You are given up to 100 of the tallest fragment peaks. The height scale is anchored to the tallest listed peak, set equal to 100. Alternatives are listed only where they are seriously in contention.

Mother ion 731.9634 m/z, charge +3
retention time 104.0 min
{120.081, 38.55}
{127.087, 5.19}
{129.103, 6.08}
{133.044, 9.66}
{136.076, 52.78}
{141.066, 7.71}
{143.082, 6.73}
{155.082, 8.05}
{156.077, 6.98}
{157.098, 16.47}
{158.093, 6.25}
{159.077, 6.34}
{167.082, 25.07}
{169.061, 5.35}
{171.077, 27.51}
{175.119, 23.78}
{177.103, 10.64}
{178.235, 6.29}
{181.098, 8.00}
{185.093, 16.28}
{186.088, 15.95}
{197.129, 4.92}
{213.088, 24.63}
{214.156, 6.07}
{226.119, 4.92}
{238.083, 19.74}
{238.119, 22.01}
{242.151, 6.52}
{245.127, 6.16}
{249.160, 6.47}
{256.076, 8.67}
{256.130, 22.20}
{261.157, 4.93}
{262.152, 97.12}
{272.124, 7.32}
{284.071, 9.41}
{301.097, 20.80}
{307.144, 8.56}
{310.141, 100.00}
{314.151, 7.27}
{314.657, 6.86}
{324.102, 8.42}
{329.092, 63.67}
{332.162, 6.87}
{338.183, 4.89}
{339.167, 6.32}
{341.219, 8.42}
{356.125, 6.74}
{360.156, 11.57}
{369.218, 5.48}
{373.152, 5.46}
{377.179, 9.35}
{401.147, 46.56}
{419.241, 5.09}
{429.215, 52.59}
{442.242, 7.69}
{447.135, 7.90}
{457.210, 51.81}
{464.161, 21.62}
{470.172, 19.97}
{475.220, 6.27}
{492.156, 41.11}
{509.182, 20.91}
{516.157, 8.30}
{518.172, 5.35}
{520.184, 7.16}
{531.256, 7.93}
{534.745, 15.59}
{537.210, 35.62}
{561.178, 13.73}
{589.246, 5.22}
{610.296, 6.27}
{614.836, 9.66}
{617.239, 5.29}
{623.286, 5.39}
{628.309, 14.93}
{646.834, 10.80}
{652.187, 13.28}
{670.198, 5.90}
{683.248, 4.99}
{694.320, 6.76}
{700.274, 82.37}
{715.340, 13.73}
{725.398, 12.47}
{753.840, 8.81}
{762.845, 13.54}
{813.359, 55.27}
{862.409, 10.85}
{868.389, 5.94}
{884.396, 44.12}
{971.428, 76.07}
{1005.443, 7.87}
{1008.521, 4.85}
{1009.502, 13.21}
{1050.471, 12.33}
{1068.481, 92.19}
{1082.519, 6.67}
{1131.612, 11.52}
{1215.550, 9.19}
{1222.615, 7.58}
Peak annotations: 175.12 y1 +R | 262.15 y2 +S | 377.18 y3 +D | 537.21 y4 +C[+57.0215] | 700.27 y5 +Y | 813.36 y6 +L | 884.40 y7 +A | 971.43 y8 +S | 1068.48 y9 +P | 534.75 y9++ | 1215.55 y10 +F | 762.85 y13++ +PPD | 670.20 b4 | 158.09 y1-NH3 | 245.13 y2-NH3 | 360.16 y3-NH3 | 520.18 y4-NH3 | 683.25 y5-NH3 | 1050.47 y9-H2O | 753.84 y13-H2O++ | 329.09 b2-H2O | 492.16 b3-H2O | 652.19 b4-H2O | 159.08 a1 | 157.10 int(PS-CO) | 167.08 int(PS-H2O) | 185.09 int(PS) | 213.09 int(PD) | 238.12 int(PSA-H2O) | 256.13 int(PSA) | 310.14 int(PPD) | 314.15 int(FPS-H2O) | 324.10 int(C[+57.0215]Y) | 332.16 int(FPS) | 457.21 int(PPDF) | 470.17 int(C[+57.0215]PPD) | 120.08 immonium F | 133.04 immonium C(cam) | 136.08 immonium Y
Sequence: [+57.0215]-EC[+57.0215]YC[+57.0215]PPDFPSALYC[+57.0215]DSR
Reliability: about even
Next best: E[+57.0215]C[+57.0215]YC[+57.0215]PPDFPSALYC[+57.0215]DSR [less likely]
The site of the modification is ambiguous.
Measured neutral mass: 2192.868 Da

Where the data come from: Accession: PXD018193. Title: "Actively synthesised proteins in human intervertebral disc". Taxon: Homo sapiens. Recorded for this sample: material: annulus fibrosus; clinical group: adolescent idiopathic scoliosis (young, non-degenerated); treatment: ex vivo explant culture with heavy arginine and lysine in hypoxia (1% oxygen); time: 7 days; medium: arginine- and lysine-free alpha-MEM with 10% dialysed FBS, Arg6 and Lys4. The protease here was trypsin. For these measurements the instrument was Orbitrap Fusion Lumos and fragmentation was done by HCD.